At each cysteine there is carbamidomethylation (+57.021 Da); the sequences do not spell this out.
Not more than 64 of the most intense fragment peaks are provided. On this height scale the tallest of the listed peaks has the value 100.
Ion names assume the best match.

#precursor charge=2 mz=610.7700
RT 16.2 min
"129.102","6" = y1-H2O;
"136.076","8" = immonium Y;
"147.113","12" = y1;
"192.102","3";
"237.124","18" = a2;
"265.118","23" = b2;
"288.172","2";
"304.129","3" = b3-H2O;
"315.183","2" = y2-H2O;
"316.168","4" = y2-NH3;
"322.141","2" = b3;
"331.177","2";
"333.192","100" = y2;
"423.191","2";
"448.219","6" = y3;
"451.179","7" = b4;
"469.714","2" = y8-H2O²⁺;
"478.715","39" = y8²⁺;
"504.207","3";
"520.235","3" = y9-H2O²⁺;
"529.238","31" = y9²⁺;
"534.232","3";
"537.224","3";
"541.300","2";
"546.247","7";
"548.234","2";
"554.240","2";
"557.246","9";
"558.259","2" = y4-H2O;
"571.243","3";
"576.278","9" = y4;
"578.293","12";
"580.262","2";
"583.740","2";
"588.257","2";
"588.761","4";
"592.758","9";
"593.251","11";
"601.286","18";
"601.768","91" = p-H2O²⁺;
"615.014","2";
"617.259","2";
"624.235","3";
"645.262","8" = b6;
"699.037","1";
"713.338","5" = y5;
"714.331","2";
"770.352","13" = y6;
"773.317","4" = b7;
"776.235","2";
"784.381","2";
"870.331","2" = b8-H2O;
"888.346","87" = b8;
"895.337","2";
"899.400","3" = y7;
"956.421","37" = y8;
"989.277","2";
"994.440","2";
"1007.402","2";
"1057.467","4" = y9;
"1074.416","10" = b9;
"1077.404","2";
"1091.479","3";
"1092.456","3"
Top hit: YTGEGHQDWK - near certain, 99%
Modified residues: none | Theoretical neutral mass: 1219.5258 Da | Matched intensity: 81% | Bond coverage: 9 of 9 | Precursor neutral mass: 1219.525 Da | Residues whose order the peaks leave open: none

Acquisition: Conditions of this sample: run type: standard. The experiment used HCD for fragmentation. Source: synthetic peptides.